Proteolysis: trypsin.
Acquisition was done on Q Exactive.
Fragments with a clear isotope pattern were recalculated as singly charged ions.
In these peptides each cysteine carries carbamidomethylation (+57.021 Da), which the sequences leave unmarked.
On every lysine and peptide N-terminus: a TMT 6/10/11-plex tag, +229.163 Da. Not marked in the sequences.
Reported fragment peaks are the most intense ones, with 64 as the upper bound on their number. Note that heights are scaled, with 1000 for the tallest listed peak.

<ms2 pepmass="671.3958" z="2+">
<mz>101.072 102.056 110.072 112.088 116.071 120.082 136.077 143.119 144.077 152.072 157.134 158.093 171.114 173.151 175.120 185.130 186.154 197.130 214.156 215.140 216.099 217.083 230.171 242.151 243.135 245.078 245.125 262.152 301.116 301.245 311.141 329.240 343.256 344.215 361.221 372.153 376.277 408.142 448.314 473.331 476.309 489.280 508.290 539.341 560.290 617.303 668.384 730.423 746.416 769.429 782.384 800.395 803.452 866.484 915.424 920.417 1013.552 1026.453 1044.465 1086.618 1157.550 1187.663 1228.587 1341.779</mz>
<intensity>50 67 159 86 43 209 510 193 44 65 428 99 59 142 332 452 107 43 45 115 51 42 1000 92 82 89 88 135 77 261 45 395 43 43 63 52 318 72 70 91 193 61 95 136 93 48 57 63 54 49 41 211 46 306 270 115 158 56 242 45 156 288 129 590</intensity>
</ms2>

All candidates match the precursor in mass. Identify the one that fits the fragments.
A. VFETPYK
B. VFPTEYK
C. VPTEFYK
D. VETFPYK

Final answer: B, VFPTEYK.

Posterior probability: 99%
Peak labels: y1 at 376.277 | y2 at 539.341 | y3 at 668.384 | y4 at 769.429 | y5 at 866.484 | y6 at 1013.552 | b1 at 329.240 | b2 at 476.309 | b5 at 803.452 | a1 at 301.245 | a2 at 448.314 | p at 1341.779 | imm(E) at 102.056 | imm(F) at 120.082 | imm(Y) at 136.077 | tag ion at 230.171